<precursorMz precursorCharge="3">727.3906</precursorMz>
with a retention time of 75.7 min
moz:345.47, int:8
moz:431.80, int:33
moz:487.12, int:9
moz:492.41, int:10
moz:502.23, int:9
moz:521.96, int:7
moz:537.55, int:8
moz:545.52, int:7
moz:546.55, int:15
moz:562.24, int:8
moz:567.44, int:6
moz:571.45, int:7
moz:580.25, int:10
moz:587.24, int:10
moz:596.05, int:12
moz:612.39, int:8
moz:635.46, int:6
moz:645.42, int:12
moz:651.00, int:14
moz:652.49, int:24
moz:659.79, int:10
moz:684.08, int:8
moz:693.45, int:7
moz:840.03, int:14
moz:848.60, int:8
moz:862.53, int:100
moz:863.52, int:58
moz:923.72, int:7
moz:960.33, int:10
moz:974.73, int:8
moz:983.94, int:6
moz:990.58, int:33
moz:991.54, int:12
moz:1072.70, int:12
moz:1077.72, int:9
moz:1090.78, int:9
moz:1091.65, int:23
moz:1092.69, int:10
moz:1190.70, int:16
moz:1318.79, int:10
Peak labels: y3 at 345.47 | y7^2 at 431.80 | y4 at 492.41 | b5 at 502.23 | b10-18^2 at 537.55 | y9^2 at 545.52 | b10^2 at 546.55 | b11^2 at 596.05 | b6-18 at 612.39 | y5-17 at 635.46 | y11^2 at 645.42 | b12-18^2 at 651.00 | y5 at 652.49 | b12^2 at 659.79 | y12-18^2 at 693.45 | y14^2 at 840.03 | y7 at 862.53 | y7 iso1 at 863.52 | y8 at 990.58 | y8 iso1 at 991.54 | b10 at 1091.65 | b10 iso1 at 1092.69 | b11 at 1190.70 | b12 at 1318.79
Proposed sequence: TDTAIKFNSLVQPIC(cam)FLGR, 99%
Molecular formula: C98H158N26O28S | Theoretical neutral mass: 2179.1460 Da | Share of listed intensity explained: 77% | Backbone bonds with an ion: 8 of 18 | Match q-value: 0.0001

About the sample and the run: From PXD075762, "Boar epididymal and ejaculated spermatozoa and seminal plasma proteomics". The sample was taken from Sus scrofa domesticus. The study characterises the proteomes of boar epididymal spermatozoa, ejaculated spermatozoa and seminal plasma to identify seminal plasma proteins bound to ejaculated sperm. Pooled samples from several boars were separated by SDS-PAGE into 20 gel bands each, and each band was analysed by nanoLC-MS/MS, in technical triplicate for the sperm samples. Recorded for this sample: strain: Pietrain; material: epididymal spermatozoa; health: mature fertile; fraction: gel band 14; extract: SDS extraction, SDS-PAGE in-gel tryptic digest. The proteins had been digested by trypsin. Measured on LTQ Orbitrap Velos (CID). Fragments were measured at unit resolution, so match them within 0.5 m/z.